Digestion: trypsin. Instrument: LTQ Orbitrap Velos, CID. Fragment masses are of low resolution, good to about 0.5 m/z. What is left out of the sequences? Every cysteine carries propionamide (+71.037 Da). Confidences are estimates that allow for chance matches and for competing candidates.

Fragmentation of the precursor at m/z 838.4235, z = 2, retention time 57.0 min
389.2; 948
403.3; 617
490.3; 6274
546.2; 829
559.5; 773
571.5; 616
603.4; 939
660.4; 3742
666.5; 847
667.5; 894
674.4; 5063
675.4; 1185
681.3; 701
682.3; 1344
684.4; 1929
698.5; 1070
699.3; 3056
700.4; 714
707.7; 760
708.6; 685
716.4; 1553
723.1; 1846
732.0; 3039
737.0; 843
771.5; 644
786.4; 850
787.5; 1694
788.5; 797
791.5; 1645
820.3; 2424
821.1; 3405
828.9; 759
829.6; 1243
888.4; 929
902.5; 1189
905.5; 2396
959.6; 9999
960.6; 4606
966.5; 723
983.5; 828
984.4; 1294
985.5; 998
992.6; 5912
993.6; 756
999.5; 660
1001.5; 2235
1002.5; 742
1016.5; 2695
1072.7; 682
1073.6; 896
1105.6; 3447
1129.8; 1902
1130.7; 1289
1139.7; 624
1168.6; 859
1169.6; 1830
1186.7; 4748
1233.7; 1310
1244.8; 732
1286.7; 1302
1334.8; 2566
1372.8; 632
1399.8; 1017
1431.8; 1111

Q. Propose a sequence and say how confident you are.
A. NVQTQLSNMGISVER [secure, 99%]

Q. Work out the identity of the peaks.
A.
403.3  y(3)
490.3  y(4)
571.5  b(5)
603.4  y(5)
660.4  y(6)
666.5  b(6)-H2O
667.5  b(6)-NH3
684.4  b(6)
723.1  y(13)-H2O++
732.0  y(13)++
771.5  b(7)
791.5  y(7)
829.6  precursor-H2O++
905.5  y(8)
992.6  y(9)
993.6  y(9) iso1
999.5  b(9)-NH3
1016.5  b(9)
1073.6  b(10)
1105.6  y(10)
1168.6  b(11)-H2O
1169.6  b(11)-NH3
1186.7  b(11)
1233.7  y(11)
1334.8  y(12)
1372.8  b(13)

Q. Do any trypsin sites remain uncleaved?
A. No.